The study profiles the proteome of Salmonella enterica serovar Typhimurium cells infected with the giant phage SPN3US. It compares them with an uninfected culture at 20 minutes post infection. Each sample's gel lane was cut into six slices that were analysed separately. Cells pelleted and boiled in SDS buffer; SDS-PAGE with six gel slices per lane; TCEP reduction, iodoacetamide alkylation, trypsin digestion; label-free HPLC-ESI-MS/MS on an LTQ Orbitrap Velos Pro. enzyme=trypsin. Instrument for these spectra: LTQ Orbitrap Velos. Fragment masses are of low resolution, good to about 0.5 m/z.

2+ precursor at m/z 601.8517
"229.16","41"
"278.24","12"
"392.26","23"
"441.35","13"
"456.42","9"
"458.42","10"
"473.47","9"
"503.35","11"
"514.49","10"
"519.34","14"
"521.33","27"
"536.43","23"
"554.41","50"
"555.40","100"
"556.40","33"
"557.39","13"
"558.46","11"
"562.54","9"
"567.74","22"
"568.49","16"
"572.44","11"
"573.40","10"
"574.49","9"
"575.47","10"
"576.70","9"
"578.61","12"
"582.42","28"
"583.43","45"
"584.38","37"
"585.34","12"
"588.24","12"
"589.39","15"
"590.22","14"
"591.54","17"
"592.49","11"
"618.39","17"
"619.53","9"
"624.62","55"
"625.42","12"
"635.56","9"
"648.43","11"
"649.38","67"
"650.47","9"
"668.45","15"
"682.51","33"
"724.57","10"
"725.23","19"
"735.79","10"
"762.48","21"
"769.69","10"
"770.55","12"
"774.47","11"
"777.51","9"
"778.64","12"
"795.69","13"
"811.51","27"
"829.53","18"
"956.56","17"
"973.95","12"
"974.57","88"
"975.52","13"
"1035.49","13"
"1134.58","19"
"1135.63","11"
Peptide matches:
1. LTLLLQEYPL - almost certain
Molecular formula: C58H95N11O16; Neutral mass: 1201.689 Da
Fragment matches: y2 at 229.16, y3 at 392.26, b4 at 441.35, y4 at 521.33, b5-H2O at 536.43, b5 at 554.41, y5 at 649.38, y5 M+1 at 650.47, b6 at 682.51, y6 at 762.48, b7 at 811.51, b8-H2O at 956.56, b8 at 974.57, b8 M+1 at 975.52